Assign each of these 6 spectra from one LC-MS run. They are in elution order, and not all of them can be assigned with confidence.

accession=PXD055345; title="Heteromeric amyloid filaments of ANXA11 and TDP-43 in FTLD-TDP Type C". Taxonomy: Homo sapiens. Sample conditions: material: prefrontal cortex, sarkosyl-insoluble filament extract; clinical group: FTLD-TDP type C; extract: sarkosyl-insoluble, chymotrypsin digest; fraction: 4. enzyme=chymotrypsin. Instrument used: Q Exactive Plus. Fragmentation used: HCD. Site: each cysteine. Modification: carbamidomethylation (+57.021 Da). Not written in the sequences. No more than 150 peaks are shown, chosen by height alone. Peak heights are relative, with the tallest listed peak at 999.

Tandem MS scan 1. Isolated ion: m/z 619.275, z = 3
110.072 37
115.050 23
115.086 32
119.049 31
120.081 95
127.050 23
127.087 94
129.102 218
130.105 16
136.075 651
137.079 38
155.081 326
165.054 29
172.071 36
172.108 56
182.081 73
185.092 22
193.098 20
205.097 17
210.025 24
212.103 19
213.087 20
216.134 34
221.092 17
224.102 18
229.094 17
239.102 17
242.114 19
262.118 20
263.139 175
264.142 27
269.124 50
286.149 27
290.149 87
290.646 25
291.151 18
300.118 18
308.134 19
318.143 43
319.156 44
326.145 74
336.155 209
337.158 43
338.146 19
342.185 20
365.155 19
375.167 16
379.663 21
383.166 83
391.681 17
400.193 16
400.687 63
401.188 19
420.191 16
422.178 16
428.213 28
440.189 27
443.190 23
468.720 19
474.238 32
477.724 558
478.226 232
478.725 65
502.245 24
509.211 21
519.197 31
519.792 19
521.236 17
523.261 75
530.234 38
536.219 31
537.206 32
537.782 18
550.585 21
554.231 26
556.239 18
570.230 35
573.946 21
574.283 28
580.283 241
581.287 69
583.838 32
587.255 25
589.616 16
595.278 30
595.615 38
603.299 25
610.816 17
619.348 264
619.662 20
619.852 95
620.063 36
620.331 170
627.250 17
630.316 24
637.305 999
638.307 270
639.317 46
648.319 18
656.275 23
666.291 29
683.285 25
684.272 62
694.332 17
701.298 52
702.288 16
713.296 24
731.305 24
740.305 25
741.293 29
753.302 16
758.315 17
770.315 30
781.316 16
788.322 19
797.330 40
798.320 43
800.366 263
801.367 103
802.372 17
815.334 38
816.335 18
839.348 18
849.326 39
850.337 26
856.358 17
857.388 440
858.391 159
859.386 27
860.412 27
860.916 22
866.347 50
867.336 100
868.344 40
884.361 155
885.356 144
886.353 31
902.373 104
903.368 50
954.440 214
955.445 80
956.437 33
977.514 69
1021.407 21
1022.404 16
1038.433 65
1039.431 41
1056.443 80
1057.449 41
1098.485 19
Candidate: GGGPGGGNFGGSPGYGGGR(+14.02)GGY
Conf.: 0.85
Ion assignments: b2 (115.050), Imm-F (120.081), int(GP-CO) (127.087), Imm-Y (136.075), Imm-Y isotope (137.079), int(GP) (155.081), b3 (172.071), y1 (182.081), int(SP) (185.092), int(FG) (205.097), int(GGP) (212.103), y2-H2O (221.092), int(GSP-H2O) (224.102), int(GGN) (229.094), y2 (239.102), int(GSP) (242.114), int(NF) (262.118), b4 (269.124), y6(2+) (290.646), b5-H2O (308.134), int(PGY) (318.143), y7(2+) (319.156), b5 (326.145), int(GGGR(+14.02)) (342.185), b6-H2O (365.155), int(PGYG) (375.167), b6 (383.166), y8(2+) (400.687), y8(2+) isotope (401.188), b7-H2O (422.178), b7 (440.189), y10(2+) (477.724), y10(2+) isotope (478.226), y10(2+) 2nd isotope (478.725), y11(2+) (521.236), y5 (523.261), int(PGGGNF) (530.234), b8-H2O (536.219), b8-NH3 (537.206), b8 (554.231), y6 (580.283), y6 isotope (581.287), y7 (637.305), y7 isotope (638.307), b9-H2O (683.285), b9-NH3 (684.272), b9 (701.298), b10-H2O (740.305), b10-NH3 (741.293), b10 (758.315), b11-H2O (797.330), b11-NH3 (798.320), y8 (800.366), y8 isotope (801.367), y8 2nd isotope (802.372), b11 (815.334), b11 isotope (816.335), y9 (857.388), y9 isotope (858.391), b12-H2O (884.361), b12 (902.373), y10 (954.440), y10 isotope (955.445), b14-H2O (1038.433), b14-H2O isotope (1039.431), b14 (1056.443), b14 isotope (1057.449), y12 (1098.485)

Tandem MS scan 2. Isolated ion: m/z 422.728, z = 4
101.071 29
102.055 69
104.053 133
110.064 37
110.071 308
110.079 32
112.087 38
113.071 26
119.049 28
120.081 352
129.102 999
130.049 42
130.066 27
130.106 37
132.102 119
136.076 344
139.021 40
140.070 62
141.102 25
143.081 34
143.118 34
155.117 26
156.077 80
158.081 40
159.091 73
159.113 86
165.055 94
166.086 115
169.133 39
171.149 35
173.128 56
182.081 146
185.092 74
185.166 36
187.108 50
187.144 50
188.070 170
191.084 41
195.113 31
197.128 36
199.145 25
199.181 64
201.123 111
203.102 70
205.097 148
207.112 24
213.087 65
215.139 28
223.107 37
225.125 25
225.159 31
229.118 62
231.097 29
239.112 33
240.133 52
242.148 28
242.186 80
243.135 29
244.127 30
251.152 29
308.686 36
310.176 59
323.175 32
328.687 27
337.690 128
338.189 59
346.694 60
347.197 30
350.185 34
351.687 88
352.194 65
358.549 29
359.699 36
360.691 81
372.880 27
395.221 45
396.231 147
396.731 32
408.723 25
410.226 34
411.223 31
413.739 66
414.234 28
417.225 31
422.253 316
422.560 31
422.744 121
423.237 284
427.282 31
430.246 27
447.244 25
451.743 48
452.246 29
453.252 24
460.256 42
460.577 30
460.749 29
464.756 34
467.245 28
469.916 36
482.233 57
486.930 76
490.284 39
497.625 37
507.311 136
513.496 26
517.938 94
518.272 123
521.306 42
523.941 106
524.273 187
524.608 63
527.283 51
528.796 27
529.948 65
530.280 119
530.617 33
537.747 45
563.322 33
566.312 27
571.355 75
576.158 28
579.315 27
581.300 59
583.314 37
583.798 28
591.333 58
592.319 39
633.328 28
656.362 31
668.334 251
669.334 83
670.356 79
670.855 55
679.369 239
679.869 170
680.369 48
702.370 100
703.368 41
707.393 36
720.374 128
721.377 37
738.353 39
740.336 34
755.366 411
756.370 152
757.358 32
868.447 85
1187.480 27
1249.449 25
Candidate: VETPRVHISSVRSGY via the M+1 peak
Conf.: 0.98
Ion assignments: Imm-E (102.055), Imm-H (110.071), Imm-R-NH3 (112.087), Imm-Y (136.076), y1 (182.081), a2 (201.123), b2 (229.118), b7(2+) (410.226), y4 (482.233), y13(3+) (486.930), int(PRVH) (490.284), y14(3+) (529.948), y14(3+) isotope (530.280), y14(3+) 2nd isotope (530.617), y5 (581.300), b5 (583.314), y6 (668.334), y6 isotope (669.334), y12-H2O(2+) (670.356), y12-H2O(2+) isotope (670.855), y12(2+) (679.369), y12(2+) isotope (679.869), y12(2+) 2nd isotope (680.369), y7 (755.366), y7 isotope (756.370), y8 (868.447)

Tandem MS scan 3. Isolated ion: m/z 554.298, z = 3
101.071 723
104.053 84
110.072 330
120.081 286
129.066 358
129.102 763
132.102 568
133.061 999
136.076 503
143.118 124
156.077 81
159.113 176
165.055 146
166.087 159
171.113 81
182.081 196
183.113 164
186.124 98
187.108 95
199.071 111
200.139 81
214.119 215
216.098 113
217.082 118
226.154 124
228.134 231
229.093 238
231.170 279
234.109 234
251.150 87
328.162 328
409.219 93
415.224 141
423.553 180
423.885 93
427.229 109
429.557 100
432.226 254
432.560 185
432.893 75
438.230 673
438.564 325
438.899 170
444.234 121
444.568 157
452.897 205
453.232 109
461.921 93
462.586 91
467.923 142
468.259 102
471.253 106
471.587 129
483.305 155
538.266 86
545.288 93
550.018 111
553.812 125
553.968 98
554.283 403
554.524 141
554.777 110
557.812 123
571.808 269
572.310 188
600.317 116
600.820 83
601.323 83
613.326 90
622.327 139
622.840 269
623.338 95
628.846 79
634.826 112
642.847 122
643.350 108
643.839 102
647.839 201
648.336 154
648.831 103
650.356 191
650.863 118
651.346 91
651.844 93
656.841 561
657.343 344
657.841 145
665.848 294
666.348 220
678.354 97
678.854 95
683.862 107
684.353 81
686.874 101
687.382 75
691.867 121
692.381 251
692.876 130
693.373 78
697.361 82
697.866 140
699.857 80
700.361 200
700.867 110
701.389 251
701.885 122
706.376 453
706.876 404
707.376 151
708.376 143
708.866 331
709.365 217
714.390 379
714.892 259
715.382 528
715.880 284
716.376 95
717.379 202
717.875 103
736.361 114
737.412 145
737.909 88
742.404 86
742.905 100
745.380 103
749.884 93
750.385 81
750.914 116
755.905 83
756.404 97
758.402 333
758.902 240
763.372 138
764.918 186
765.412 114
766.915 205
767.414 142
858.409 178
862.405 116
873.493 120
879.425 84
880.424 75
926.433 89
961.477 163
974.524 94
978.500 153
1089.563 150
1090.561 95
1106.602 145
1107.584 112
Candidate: GAVNNVKVIRDFNTN
Conf.: 0.99
Ion assignments: a2 (101.071), Imm-F (120.081), b2 (129.066), y1 (133.061), a3 (200.139), y2-H2O (216.098), y2-NH3 (217.082), b3 (228.134), y2 (234.109), int(VNN) (328.162), int(VNNV) (427.229), b6-NH3 (538.266), y9-NH3(2+) (545.288), y11-H2O(2+) (651.346), y11-NH3(2+) (651.844), y12-NH3(2+) (708.866), y12-NH3(2+) isotope (709.365), b13(2+) (714.390), b13(2+) isotope (714.892), y12(2+) (717.379), y12(2+) isotope (717.875), b14-H2O(2+) (755.905), b14-NH3(2+) (756.404), y13-NH3(2+) (758.402), y13-NH3(2+) isotope (758.902), b14(2+) (764.918), y13(2+) (766.915), y13(2+) isotope (767.414), y7-NH3 (862.405), y7 (879.425), y7 isotope (880.424), y8-NH3 (961.477), y8 (978.500), y9-NH3 (1089.563), y9-NH3 isotope (1090.561), y9 (1106.602)

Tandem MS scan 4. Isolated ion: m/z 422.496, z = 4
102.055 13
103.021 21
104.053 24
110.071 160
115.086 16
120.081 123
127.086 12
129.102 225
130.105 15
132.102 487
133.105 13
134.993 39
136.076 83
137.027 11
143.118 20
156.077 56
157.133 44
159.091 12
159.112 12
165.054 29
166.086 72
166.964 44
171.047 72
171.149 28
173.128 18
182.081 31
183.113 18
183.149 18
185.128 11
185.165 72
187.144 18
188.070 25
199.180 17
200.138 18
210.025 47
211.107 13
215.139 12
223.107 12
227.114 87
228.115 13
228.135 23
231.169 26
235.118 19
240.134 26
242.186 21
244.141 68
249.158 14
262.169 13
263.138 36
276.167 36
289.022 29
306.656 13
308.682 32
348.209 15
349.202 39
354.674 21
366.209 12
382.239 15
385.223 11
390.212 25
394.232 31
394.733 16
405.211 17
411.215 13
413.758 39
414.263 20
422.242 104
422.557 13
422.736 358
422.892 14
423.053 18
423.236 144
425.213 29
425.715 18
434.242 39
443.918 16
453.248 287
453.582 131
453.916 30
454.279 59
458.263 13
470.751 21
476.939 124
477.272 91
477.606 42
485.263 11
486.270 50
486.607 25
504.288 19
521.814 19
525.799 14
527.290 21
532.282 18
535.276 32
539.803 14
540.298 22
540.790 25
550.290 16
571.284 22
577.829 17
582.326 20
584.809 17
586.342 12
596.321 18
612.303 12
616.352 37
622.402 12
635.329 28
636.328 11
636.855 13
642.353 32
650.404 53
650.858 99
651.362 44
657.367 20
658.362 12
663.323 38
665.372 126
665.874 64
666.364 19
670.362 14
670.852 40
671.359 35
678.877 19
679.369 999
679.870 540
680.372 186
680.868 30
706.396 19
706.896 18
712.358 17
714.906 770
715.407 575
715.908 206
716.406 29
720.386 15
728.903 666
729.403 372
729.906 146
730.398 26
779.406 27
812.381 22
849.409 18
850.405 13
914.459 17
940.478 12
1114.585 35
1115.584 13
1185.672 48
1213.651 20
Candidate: SRPLPVHVREEGVVL
Conf.: 0.99
Ion assignments: Imm-E (102.055), Imm-H (110.071), y1 (132.102), y1 isotope (133.105), b2-NH3 (227.114), b2-NH3 isotope (228.115), y2 (231.169), b2 (244.141), b5(2+) (276.167), b9(3+) (348.209), b7-H2O(2+) (385.223), b7(2+) (394.232), b7(2+) isotope (394.733), b11(3+) (434.242), b12(3+) (453.248), b12(3+) isotope (453.582), b12(3+) 2nd isotope (453.916), b4 (454.279), b13(3+) (486.270), b13(3+) isotope (486.607), b9(2+) (521.814), b10-NH3(2+) (577.829), b10(2+) (586.342), b11(2+) (650.858), b11(2+) isotope (651.362), y12-NH3(2+) (665.372), y12-NH3(2+) isotope (665.874), b12-H2O(2+) (670.362), b12-NH3(2+) (670.852), b12-NH3(2+) isotope (671.359), b12(2+) (679.369), b12(2+) isotope (679.870), b12(2+) 2nd isotope (680.372), b12(2+) 3rd isotope (680.868), b13-NH3(2+) (720.386), b13(2+) (728.903), b13(2+) isotope (729.403), b13(2+) 2nd isotope (729.906)

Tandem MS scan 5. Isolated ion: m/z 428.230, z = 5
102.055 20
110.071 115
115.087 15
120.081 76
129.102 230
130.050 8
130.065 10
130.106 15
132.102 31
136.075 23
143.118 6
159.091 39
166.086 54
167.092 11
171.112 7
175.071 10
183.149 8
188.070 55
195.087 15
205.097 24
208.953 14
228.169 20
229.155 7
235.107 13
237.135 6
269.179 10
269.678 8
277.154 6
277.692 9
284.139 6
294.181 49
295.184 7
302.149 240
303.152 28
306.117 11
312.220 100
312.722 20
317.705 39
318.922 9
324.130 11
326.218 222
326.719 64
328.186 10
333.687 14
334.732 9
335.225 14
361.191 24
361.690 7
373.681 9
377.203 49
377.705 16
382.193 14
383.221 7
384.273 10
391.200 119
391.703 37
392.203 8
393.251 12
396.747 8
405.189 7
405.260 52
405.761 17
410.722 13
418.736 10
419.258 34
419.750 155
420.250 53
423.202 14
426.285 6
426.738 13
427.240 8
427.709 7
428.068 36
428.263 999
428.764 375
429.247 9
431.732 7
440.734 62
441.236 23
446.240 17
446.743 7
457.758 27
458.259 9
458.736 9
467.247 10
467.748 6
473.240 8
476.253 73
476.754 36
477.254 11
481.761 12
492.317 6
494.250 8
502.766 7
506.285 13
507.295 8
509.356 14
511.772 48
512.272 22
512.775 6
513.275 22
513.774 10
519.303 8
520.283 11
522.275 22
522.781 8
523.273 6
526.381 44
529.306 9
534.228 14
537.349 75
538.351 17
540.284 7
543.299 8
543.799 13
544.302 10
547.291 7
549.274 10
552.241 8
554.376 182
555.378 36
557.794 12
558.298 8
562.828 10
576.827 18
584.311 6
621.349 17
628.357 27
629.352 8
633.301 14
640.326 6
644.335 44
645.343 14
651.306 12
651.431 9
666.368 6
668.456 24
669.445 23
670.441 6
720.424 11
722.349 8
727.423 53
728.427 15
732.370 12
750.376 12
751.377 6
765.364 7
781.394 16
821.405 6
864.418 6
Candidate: DSRTALHVAAAEGHVEVVKF via the M+1 peak
Conf.: 0.99
Ion assignments: Imm-E (102.055), Imm-H (110.071), Imm-F (120.081), y1 (166.086), y1 isotope (167.092), a2 (175.071), y2-NH3 (277.154), y2 (294.181), y2 isotope (295.184), int(EGH-H2O) (306.117), int(EGH) (324.130), int(VEV) (328.186), b7-H2O(2+) (382.193), b7(2+) (391.200), b7(2+) isotope (391.703), b7(2+) 2nd isotope (392.203), y3 (393.251), b8-H2O(2+) (431.732), b8(2+) (440.734), b8(2+) isotope (441.236), y8(2+) (457.758), y8(2+) isotope (458.259), b9-H2O(2+) (467.247), b9-H2O(2+) isotope (467.748), b9(2+) (476.253), b9(2+) isotope (476.754), b9(2+) 2nd isotope (477.254), y4 (492.317), b10-H2O(2+) (502.766), b10(2+) (511.772), b10(2+) isotope (512.272), b10(2+) 2nd isotope (512.775), y9(2+) (522.275), y9(2+) isotope (522.781), b11(2+) (547.291), y10(2+) (557.794), y10(2+) isotope (558.298), y11-H2O(2+) (584.311), b13(2+) (640.326), b6 (644.335), b6 isotope (645.343), y6 (720.424), b7 (781.394)

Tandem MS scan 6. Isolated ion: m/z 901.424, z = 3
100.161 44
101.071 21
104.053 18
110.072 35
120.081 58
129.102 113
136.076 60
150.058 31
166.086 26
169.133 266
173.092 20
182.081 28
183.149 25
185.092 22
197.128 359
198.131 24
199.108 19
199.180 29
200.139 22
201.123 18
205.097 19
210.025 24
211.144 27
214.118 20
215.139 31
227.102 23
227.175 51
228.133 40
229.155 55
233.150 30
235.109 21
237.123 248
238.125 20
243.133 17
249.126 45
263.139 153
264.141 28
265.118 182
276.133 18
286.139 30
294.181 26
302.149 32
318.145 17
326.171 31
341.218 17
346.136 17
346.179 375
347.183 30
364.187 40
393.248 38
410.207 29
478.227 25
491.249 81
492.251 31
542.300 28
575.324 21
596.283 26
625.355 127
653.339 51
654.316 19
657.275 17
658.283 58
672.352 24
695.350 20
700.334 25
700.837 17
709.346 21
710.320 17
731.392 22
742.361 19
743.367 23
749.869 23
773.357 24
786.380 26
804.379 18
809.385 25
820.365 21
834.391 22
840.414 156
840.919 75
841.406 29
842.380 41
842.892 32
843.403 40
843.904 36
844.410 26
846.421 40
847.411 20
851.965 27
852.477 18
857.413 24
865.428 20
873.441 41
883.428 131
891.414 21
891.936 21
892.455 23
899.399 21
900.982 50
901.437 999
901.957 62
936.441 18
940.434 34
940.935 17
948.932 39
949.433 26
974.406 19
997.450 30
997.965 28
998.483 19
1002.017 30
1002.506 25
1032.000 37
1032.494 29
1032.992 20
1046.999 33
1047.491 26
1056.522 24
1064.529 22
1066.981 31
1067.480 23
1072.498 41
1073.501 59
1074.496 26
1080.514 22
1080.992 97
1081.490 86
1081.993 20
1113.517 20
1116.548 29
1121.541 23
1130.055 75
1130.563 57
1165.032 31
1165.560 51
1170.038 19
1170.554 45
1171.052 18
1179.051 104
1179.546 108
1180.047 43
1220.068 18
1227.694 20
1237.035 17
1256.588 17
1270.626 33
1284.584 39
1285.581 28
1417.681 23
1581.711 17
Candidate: TYVNPDFVHPDARSPTS(+79.97)PVPVPVM
Conf.: 0.45
Alternative assignments: TYVNPDFVHPDARS(+79.97)PTSPVPVPVM (0.35); TYVNPDFVHPDARSPT(+79.97)SPVPVPVM (0.05)
Ion assignments, taking the likeliest candidate: Imm-M (104.053), Imm-H (110.072), Imm-F (120.081), Imm-Y (136.076), y1 (150.058), a2 (237.123), a2 isotope (238.125), y2 (249.126), b2 (265.118), int(SPT) (286.139), int(PVP) (294.181), y3 (346.179), y3 isotope (347.183), b3 (364.187), int(PVPV) (393.248), b4 (478.227), y5 (542.300), int(PDFVH) (596.283), y13-H2O(2+) (700.334), y13-H2O(2+) isotope (700.837), y13(2+) (709.346), b8 (936.441), b17-NH3(2+) (974.406), y18-NH3(2+) (998.483), b19-H3PO4(2+) (1032.000), b19-H3PO4(2+) isotope (1032.494), b19-H3PO4(2+) 2nd isotope (1032.992), b9 (1073.501), b9 isotope (1074.496), b20-H3PO4(2+) (1080.514), b19(2+) (1080.992), b19(2+) isotope (1081.490), b19(2+) 2nd isotope (1081.993), b21-H3PO4(2+) (1130.055), b21-H3PO4(2+) isotope (1130.563), y21(2+) (1170.038), b10 (1170.554), b21(2+) (1179.051), b21(2+) isotope (1179.546), b21(2+) 2nd isotope (1180.047), y13 (1417.681)